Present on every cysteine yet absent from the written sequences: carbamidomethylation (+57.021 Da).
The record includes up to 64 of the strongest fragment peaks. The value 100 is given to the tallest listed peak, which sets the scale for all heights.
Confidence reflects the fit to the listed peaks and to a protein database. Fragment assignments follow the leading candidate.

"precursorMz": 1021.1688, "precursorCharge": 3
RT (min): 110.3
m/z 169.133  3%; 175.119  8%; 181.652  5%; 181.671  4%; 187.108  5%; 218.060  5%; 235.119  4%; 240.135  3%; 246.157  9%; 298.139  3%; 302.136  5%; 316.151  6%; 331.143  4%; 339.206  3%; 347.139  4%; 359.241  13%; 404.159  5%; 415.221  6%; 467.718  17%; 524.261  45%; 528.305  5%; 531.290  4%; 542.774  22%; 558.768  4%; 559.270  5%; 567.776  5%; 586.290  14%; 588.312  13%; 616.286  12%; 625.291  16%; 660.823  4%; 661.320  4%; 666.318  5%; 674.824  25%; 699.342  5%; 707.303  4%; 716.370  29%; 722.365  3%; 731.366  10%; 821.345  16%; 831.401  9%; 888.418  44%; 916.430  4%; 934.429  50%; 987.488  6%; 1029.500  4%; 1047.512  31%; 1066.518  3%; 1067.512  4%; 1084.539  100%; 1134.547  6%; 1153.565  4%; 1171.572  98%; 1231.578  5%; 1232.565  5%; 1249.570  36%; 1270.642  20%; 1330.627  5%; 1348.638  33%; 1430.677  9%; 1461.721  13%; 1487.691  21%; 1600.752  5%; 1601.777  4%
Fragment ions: y(1)+ +R 175.12, y(2)+ +A 246.16, y(3)+ +I 359.24, y(5)+ +GD 531.29, y(6)+ +G 588.31, y(7)+ +Q 716.37, y(8)+ +D 831.40, y(9)+ +G 888.42, y(10)+ +V 987.49, y(11)+ +P 1084.54, y(11)++ 542.77, y(12)+ +S 1171.57, y(12)++ 586.29, y(13)+ +V 1270.64, y(14)+ +C 1430.68, y(15)+ +G 1487.69, b(2)+ +HP 235.12, b(6)+ 707.30, b(7)+ +N 821.35, b(8)+ +L 934.43, b(8)++ 467.72, b(9)+ +I 1047.51, b(9)++ 524.26, b(10)+ +S 1134.55, b(10)++ 567.78, b(11)+ +D 1249.57, b(11)++ 625.29, b(12)+ +V 1348.64, b(12)++ 674.82, b(13)+ +I 1461.72, b(13)++ 731.37, y(7)-NH3+ 699.34, y(11)-NH3+ 1067.51, y(12)-H2O+ 1153.57, b(9)-H2O+ 1029.50, b(10)-H2O++ 558.77, b(11)-H2O++ 616.29, b(12)-H2O+ 1330.63, b(12)-NH3++ 666.32, b(13)-H2O++ 722.37, int. VS 187.11, int. GC 218.06, int. ISD-H2O 298.14, int. SDV 302.14, int. ISD 316.15, int. LGC 331.14, int. CVS 347.14, int. GCVS 404.16, int. ISDV 415.22, b(10)-H2O++ isotope 559.27
What it could be:
  HPDLDENLISDVILGCVSPVGDQGGDIAR - 99%
Molecular formula: C129H209N37O47S; Error: +0.8 ppm; Intensity explained: 94%; Cleavages seen: 23 of 28; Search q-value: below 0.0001; Organism: Mycobacterium tuberculosis; Observed mass: 3060.485 Da; Residues the ladder does not order: H1-P2, D3-E6, G25-D26

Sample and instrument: The biological source of the sample is Mycobacterium tuberculosis H37Rv. Digestion protease: trypsin. Spectra from Orbitrap Eclipse.